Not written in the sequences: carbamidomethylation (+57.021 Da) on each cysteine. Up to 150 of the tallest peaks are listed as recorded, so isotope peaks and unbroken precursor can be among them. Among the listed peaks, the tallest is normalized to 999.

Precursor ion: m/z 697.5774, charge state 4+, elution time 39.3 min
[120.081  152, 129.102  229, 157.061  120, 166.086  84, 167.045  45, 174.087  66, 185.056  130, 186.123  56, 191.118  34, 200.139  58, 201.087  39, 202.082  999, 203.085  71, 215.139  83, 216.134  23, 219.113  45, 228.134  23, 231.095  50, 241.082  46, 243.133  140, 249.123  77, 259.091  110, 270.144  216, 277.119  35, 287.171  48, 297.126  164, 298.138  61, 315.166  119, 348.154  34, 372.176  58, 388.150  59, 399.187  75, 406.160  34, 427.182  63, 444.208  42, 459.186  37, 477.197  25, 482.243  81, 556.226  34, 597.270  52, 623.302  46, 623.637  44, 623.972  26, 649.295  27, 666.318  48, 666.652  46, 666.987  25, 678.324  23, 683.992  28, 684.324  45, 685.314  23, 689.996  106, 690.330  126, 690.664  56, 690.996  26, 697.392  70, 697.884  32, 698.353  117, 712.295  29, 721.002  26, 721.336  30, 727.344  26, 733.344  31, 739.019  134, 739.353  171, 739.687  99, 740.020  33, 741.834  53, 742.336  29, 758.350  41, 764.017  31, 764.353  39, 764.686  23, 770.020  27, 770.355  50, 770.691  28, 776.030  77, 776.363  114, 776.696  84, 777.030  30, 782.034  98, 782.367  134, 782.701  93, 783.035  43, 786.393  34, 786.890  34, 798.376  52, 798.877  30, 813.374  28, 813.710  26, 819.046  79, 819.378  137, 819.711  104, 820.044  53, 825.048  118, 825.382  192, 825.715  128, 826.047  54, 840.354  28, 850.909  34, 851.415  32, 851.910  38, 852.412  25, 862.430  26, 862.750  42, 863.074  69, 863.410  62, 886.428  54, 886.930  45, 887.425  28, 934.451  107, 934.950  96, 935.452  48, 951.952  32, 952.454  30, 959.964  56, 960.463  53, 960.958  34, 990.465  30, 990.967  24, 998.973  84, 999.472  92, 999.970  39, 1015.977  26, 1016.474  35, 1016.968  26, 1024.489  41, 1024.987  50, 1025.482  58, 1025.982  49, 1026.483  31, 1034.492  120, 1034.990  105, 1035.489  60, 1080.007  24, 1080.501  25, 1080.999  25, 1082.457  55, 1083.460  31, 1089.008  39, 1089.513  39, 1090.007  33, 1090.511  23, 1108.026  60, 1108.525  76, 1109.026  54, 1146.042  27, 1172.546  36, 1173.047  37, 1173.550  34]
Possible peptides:
#1 SNIEEFAEGSKINASKNQQDDGKMF | 0.99
Modifications: none | Elemental formula: C117H183N33O44S | Calculated mass: 2786.2817 Da | Matched intensity: 66% | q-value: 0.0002 | Protein: Heterogeneous nuclear ribonucleoprotein D-like (HNRNPDL, O14979) | Residues: 127-151 | Protein's organism: Homo sapiens
Peaks accounted for: imm. F 120.08, y1 166.09, a2 174.09, b2-NH3 185.06, GK internal 186.12, FA-CO internal 191.12, NI-CO internal 200.14, AE internal 201.09, b2 202.08, b2 isotope 203.09, IE-CO internal 215.14, SK internal 216.13, FA internal 219.11, NI internal 228.13, EE-H2O internal 241.08, IE internal 243.13, EF-CO internal 249.12, EE internal 259.09, EF internal 277.12, a3 287.17, y2 297.13, b3-NH3 298.14, b3 315.17, EFA internal 348.15, IEE internal 372.18, EEF-H2O internal 388.15, EEF internal 406.16, b4-NH3 427.18, b4 444.21, EEFA internal 477.20, y4 482.24, b5-NH3 556.23, y5 597.27, y17^3 623.30, y17^3 isotope 623.64, y17^3 2nd isotope 623.97, y11^2 649.30, y18^3 666.32, y18^3 isotope 666.65, y18^3 2nd isotope 666.99, y19^3 690.00, y19^3 isotope 690.33, y19^3 2nd isotope 690.66, y19^3 3rd isotope 691.00, y6 712.30, y20^3 739.02, y20^3 isotope 739.35, y20^3 2nd isotope 739.69, y20^3 3rd isotope 740.02, y13^2 741.83, y13^2 isotope 742.34, y21^3 782.03, y21^3 isotope 782.37, y21^3 2nd isotope 782.70, y21^3 3rd isotope 783.04, y14^2 798.38, y14^2 isotope 798.88, y22^3 825.05, y22^3 isotope 825.38, y22^3 2nd isotope 825.72, y22^3 3rd isotope 826.05, y7 840.35, y15^2 862.43, y23^3 862.75, y17^2 934.45, y17^2 isotope 934.95, y17^2 2nd isotope 935.45, y18-NH3^2 990.47, y18-NH3^2 isotope 990.97, y18^2 998.97, y18^2 isotope 999.47, y18^2 2nd isotope 999.97, y19^2 1034.49, y19^2 isotope 1034.99, y19^2 2nd isotope 1035.49, y9 1082.46, y9 isotope 1083.46, y20^2 1108.03, y20^2 isotope 1108.53, y20^2 2nd isotope 1109.03, y21^2 1172.55, y21^2 isotope 1173.05, y21^2 2nd isotope 1173.55

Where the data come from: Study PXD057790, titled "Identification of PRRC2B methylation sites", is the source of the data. Source species: Homo sapiens. The sample: strain: HEK 293T; extract: chymotrypsin digest. Proteins were subjected to digestion with chymotrypsin. Acquisition: HCD on Q Exactive.